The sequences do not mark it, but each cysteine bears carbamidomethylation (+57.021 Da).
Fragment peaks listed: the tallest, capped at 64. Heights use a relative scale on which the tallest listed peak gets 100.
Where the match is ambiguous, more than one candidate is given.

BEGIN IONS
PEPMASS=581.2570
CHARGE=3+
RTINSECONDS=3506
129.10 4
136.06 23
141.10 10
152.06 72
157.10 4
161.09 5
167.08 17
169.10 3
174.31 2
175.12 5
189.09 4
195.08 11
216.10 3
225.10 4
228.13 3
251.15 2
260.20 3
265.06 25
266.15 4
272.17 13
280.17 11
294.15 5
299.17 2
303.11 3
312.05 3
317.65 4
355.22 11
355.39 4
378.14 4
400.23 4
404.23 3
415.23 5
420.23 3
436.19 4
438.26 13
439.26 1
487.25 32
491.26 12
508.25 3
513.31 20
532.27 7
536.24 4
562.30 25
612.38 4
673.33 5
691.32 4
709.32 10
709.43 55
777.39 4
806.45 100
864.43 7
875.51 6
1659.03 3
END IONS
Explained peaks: y2+ = 260.20; y3+ = 420.23; y4+ = 491.26; y5+ = 562.30; y7+ = 777.39; y8+ = 864.43; b2+ = 265.06; b3+ = 378.14; y1-H2O+ = 129.10; y6-NH3+ = 673.33; b2-H3PO4+ = 167.08; b3-H3PO4+ = 280.17; b7-H3PO4+ = 508.25; b10-H3PO4+ = 709.32; int. SGA = 216.10; int. LGG = 228.13; int. AAC = 303.11
Call: S(+79.97)PLGGGGGSGASSQAACLK, near certain, 99%
Chemical formula: C66H113N22O29PS
Explained intensity: 24%
Bonds covered: 8 of 18
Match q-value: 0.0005
Species: Homo sapiens

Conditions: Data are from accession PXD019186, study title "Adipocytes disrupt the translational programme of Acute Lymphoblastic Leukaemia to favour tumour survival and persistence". Sampled organism(s): Homo sapiens. Sample details: strain: Nalm-6; material: leukaemia cells isolated from co-culture; health: acute lymphoblastic leukaemia; medium: RPMI 1640 with 10% FBS; extract: phosphopeptides (TiO2 enrichment). Enzyme: trypsin. Data acquired on Q Exactive.